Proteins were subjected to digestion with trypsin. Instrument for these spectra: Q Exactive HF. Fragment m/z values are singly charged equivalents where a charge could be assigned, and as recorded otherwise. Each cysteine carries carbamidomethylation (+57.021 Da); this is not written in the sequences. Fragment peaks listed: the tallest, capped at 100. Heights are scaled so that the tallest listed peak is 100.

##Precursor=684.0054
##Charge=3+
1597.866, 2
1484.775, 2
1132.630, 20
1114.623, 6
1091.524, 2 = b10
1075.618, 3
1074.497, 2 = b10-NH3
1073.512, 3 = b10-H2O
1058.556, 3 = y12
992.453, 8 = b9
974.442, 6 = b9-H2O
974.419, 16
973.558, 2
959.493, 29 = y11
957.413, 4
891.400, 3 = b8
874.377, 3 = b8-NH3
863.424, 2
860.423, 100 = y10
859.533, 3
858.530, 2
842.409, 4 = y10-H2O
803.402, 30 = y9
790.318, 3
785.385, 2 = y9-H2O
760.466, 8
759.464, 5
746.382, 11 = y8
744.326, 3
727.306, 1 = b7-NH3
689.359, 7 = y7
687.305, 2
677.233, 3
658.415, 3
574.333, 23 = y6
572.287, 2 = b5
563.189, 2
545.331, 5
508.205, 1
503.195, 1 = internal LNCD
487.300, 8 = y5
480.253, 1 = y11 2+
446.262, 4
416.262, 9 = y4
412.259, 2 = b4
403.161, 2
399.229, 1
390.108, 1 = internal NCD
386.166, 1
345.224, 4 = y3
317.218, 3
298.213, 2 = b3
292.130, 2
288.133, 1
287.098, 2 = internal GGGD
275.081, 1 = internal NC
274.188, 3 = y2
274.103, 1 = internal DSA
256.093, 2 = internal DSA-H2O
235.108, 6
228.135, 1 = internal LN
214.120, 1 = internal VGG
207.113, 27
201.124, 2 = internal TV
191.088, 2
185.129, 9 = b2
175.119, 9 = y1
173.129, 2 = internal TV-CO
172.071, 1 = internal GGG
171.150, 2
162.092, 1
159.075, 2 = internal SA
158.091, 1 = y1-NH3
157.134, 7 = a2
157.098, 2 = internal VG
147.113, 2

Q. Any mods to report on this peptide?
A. No, there is none to report.

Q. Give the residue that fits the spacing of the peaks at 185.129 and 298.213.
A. Delta = 113.084; match: leucine or isoleucine (L/I) (residue mass 113.084).

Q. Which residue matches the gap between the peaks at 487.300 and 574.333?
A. The spacing comes out at 87.033. That corresponds to serine (S), residue mass 87.032.

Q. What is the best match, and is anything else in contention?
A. ALLNCDGFTVVGGGDSAAAVR (confidence 99%)

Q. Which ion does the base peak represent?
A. That peak, m/z 860.423, is y10: the last 10 residues (GGGDSAAAVR), charge 1+.